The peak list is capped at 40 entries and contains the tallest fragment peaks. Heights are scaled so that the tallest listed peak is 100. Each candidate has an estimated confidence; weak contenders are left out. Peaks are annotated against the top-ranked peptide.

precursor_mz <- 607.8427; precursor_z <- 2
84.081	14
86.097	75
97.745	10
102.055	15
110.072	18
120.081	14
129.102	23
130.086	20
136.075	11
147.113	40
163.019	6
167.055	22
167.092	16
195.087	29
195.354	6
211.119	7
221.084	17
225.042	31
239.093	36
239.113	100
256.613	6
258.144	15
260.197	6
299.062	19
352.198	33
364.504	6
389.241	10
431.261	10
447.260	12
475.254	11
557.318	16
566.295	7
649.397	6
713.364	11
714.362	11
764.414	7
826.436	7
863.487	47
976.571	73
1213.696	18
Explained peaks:
147.11,y1
389.24,y3
649.40,y5
764.41,y6
863.49,y7
976.57,y8
557.32,y9++
239.11,b2
352.20,b3
566.30,b5
713.36,b6
826.44,b7
129.10,y1-H2O
130.09,y1-NH3
258.14,y2-H2O
211.12,a2
475.25,LVDF internal
84.08,Imm-K-NH3
86.10,Imm-L/I
102.06,Imm-E
110.07,Imm-H
120.08,Imm-F
Best match: THLVDFLLEK
P(correct): 0.99
Other possibilities: none
Chemical formula: C57H91N13O16; Precursor error: +0.1 ppm; Matched intensity: 68%; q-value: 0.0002; Source protein: Uncharacterized conserved protein YbbC, DUF1343 family (SAMN05444388_102378, A0A1M5J472); Location: 74-83

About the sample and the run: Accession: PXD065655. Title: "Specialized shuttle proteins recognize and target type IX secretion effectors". Sample from Flavobacterium johnsoniae. Experimental condition: strain: CJ1827 (streptomycin-resistant derivative of ATCC 17061); material: cell lysate; medium: Casitone Yeast Extract (CYE); extract: anti-GFP co-immunoprecipitation after DSSO cross-linking. The enzyme used for digestion was trypsin. Instrument of acquisition: Q Exactive Plus. Fragment peaks have been charge-reduced to 1+ wherever their charge could be determined.